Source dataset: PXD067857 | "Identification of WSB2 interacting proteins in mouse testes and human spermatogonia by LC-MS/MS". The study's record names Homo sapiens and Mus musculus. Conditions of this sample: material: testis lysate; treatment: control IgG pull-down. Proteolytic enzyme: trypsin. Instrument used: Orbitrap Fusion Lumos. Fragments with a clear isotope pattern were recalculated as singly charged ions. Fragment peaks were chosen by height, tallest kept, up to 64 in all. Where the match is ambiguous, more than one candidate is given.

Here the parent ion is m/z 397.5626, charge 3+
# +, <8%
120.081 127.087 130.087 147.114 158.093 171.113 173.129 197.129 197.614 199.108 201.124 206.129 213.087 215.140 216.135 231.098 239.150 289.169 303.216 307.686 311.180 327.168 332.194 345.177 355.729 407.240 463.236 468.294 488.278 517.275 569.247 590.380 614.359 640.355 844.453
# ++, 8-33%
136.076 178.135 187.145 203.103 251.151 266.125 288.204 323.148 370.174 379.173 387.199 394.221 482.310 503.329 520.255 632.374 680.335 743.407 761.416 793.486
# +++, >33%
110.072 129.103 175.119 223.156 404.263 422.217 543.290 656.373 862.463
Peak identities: {"y1 +R": 175.119, "y2 +K": 303.216, "y3 +T": 404.263, "y4 +V": 503.329, "y5 +E": 632.374, "y6 +E": 761.416, "y7 +T": 862.463, "y8^2+ +L": 488.278, "b2 +SK": 216.135, "y1-17": 158.093, "y5-18": 614.359, "y5-18^2+": 307.686, "y6-18": 743.407, "y7-18": 844.453, "b2-17": 199.108}
Hits:
  SKLTEEVTKR (prob. 98%)
Monoisotopic mass: 1189.6667 Da
Matched intensity: 26%
Residues the ladder does not order: S1-K2